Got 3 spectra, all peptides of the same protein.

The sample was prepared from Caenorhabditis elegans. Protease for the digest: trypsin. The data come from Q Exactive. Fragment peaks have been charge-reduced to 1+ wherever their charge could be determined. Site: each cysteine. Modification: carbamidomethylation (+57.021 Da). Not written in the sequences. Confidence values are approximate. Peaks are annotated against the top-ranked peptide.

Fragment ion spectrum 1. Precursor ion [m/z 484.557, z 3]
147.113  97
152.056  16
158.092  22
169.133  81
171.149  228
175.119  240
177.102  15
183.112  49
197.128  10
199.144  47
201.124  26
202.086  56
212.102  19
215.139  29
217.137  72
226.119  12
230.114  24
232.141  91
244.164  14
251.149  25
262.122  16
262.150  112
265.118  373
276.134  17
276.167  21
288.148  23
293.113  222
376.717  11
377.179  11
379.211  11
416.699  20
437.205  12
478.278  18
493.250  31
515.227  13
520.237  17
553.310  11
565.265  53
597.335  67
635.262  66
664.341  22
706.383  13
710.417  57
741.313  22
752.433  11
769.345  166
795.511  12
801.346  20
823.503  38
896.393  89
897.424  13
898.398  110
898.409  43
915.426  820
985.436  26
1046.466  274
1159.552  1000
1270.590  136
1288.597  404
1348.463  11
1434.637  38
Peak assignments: y1 = 175.119; y4(2+) = 288.148; y7 = 915.426; y8 = 1046.466; y9 = 1159.552; y10 = 1288.597; b2 = 293.113; y1-NH3 = 158.092; y6-NH3 = 801.346; y7-H2O = 897.424; y7-NH3 = 898.398; y8-NH3(2+) = 515.227; y10-H2O = 1270.590; a2 = 265.118; internal PN = 212.102; internal PNEERD = 741.313
Plausible peptides:
  YELMPNEERDR | 99%

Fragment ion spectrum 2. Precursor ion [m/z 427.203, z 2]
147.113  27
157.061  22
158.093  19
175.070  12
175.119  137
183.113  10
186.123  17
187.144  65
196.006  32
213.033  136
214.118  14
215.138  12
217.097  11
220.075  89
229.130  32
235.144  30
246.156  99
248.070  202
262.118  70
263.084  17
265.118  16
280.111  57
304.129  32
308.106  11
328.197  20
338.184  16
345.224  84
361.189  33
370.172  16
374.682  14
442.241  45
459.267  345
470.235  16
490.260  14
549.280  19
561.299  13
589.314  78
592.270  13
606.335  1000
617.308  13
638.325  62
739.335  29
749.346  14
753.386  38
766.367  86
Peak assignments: y1 = 175.119; y2 = 246.156; y3 = 345.224; y4 = 459.267; y5 = 606.335; y6 = 766.367; b2 = 248.070; y1-NH3 = 158.093; y2-NH3 = 229.130; y3-NH3 = 328.197; y4-NH3 = 442.241; y5-NH3 = 589.314; y6-NH3 = 749.346; a2 = 220.075; internal NV-CO = 186.123; internal NV = 214.118; internal FN = 262.118; internal CF-CO = 280.111; internal CF = 308.106; internal FNV = 361.189
Plausible peptides:
  SCFNVAR | 99%

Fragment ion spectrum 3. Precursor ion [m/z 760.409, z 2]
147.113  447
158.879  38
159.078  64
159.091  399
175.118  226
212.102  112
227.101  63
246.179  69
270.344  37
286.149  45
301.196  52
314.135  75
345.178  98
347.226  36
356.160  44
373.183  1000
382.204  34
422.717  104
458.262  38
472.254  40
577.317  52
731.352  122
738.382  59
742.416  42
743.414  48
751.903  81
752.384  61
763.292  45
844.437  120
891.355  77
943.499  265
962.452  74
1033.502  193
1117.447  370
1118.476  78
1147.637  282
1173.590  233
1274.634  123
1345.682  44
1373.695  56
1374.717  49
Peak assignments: y1 = 147.113; y2 = 246.179; y3 = 347.226; y5 = 577.317; y10 = 1147.637; b3 = 373.183; b6 = 731.352; b7 = 844.437; b7(2+) = 422.717; b8 = 943.499; b8(2+) = 472.254; b10 = 1173.590; b11 = 1274.634; b12 = 1373.695; y4-H2O = 458.262; y12-H2O = 1345.682; b3-NH3 = 356.160; p-NH3(2+) = 751.903; internal PN = 212.102; internal TDP = 314.135
Plausible peptides:
  RTDPNFIVTETVK | 99%

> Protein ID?
DUF4806 domain-containing protein (C28C12.12, Q95QT5).

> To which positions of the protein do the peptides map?
YELMPNEERDR (147-157), SCFNVAR (325-331), RTDPNFIVTETVK (332-344).

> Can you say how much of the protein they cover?
9% coverage, from 31 of 349 residues.